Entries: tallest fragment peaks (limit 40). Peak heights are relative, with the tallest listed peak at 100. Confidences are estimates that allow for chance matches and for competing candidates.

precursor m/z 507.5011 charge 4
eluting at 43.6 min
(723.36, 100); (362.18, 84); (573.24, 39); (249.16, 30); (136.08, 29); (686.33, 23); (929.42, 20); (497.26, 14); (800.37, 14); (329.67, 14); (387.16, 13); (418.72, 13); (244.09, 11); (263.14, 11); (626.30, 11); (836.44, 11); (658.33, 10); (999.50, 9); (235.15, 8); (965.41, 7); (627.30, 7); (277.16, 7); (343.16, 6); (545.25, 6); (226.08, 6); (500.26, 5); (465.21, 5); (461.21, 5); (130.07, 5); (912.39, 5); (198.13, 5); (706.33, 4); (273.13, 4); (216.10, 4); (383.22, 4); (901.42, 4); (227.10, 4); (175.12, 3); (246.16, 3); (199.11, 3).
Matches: {"DRDWINQ[Deamidated]VYLPENHAR": "fairly confident, 95%"}
Molecular formula: C89H131N27O28
Theoretical neutral mass: 2025.9657 Da
Precursor mass error: +4.7 ppm
Organism: Homo sapiens
Measured neutral mass: 2025.975 Da
Fragment matches: 136.08: imm(Y) | 175.12: y1+ | 199.11: internal PE-CO | 216.10: internal NQ[Deamidated]-CO | 227.10: internal PE | 235.15: internal VY-CO | 244.09: internal NQ[Deamidated] | 246.16: y2+ | 249.16: internal YL-CO | 263.14: internal VY | 277.16: internal YL | 343.16: internal NQ[Deamidated]V | 362.18: y6++ | 383.22: y3+ | 387.16: b3+ | 418.72: y7++ | 465.21: b7++ | 497.26: y4+ | 500.26: y8++ | 545.25: a4+ | 573.24: b4+ | 626.30: y5+ | 658.33: a5+ | 686.33: b5+ | 706.33: y6-NH3+ | 723.36: y6+ | 800.37: b6+ | 836.44: y7+ | 901.42: a7+ | 912.39: b7-NH3+ | 929.42: b7+ | 999.50: y8+

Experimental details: Organism(s): Homo sapiens. Peptides were produced with trypsin as the protease. Fragmentation: HCD.